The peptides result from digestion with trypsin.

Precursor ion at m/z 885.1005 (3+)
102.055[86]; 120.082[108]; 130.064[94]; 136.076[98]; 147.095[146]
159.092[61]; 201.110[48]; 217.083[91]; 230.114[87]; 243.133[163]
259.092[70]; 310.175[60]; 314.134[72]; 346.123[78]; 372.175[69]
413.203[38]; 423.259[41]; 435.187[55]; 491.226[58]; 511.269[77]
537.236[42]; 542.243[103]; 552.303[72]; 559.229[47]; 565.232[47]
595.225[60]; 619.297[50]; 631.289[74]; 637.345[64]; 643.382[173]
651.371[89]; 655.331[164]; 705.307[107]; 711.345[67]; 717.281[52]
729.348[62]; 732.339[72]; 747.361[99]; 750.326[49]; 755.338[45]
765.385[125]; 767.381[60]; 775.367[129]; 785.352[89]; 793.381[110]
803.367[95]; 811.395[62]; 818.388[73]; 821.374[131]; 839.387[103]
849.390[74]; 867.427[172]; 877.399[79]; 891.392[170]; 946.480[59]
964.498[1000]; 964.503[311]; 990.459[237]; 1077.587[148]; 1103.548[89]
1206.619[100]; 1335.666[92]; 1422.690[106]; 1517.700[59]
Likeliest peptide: LEEFGEWVLQSEELPTDVELYK
Est. probability: 0.99
Competing matches: none
Formula: C122H181N25O41
Calculated mass: 2652.2847 Da
Precursor error: -1.9 ppm
Explained intensity: 53%
Bonds covered: 15 of 21
Observed mass: 2652.280 Da
Order taken from the database: L1-E2, F4-E6, P15-D17, Y21-K22
Labelled peaks:
310.175  y2
423.259  y3
552.303  y4
651.371  y5
964.498  y8
1077.587  y9
1206.619  y10
1335.666  y11
1422.690  y12
243.133  b2
372.175  b3
705.307  b6
891.392  b7
990.459  b8
1103.548  b9
946.480  y8-H2O
767.381  y13-NH3^2
217.083  SE internal
259.092  EE internal
314.134  PTD internal
346.123  SEE internal
413.203  PTDV internal
542.243  PTDVE internal
655.331  PTDVEL internal
102.055  imm(E)
120.082  imm(F)
136.076  imm(Y)
159.092  imm(W)